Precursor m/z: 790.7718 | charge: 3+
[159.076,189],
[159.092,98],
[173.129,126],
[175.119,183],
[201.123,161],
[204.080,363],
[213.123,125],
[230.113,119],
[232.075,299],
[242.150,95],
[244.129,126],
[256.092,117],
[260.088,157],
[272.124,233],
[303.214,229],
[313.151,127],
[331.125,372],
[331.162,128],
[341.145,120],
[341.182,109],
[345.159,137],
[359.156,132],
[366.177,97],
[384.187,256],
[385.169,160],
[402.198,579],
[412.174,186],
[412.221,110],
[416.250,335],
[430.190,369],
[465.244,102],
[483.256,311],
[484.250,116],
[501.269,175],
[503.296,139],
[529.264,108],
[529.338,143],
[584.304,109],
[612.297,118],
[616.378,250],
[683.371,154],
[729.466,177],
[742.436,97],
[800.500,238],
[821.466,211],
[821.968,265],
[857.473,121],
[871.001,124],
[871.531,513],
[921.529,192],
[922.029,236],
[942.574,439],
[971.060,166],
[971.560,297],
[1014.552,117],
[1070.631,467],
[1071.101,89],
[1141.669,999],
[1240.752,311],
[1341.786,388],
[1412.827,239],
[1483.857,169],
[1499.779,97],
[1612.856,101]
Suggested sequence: ASDGVVTVSAAATVAQAAAILAEKR
Assignment confidence: high
Mods: none
Elemental formula: C101H176N30O35
Intensity explained: 68%
Bonds covered: 19 of 24
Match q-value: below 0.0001
Source protein: CBS domain protein (SPO2201, Q5LRC8)
Residues the ladder does not order: A1-S2, D3-G4, S9-A10, T13-V14, A22-E23
Fragment matches:
* 175.119 = y1
* 303.214 = y2
* 503.296 = y4
* 616.378 = y5
* 729.466 = y6
* 800.500 = y7
* 871.531 = y8
* 942.574 = y9
* 1070.631 = y10
* 1141.669 = y11
* 1341.786 = y13
* 1412.827 = y14
* 1483.857 = y15
* 742.436 = y15^2
* 821.466 = y17^2
* 871.001 = y18^2
* 921.529 = y19^2
* 971.060 = y20^2
* 159.076 = b2
* 331.125 = b4
* 430.190 = b5
* 529.264 = b6
* 1499.779 = b17
* 256.092 = b3-H2O
* 612.297 = b7-H2O
* 402.198 = a5
* 501.269 = a6
* 173.129 = internal VT-CO
* 201.123 = internal VT
* 230.113 = internal SAA
* 244.129 = internal AAT
* 260.088 = internal SDG
* 272.124 = internal DGV
* 359.156 = internal SDGV
* 821.968 = y17^2 isotope
* 922.029 = y19^2 isotope
* 971.560 = y20^2 isotope

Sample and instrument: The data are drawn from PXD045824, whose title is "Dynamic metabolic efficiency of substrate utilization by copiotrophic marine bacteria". Organisms in this study: Alteromonas macleodii and Ruegeria pomeroyi DSS-3. The sample: strain: DSS-3; material: cells; medium: acetate. The peptides result from digestion with trypsin. Tandem mass spectra were obtained on Orbitrap Fusion.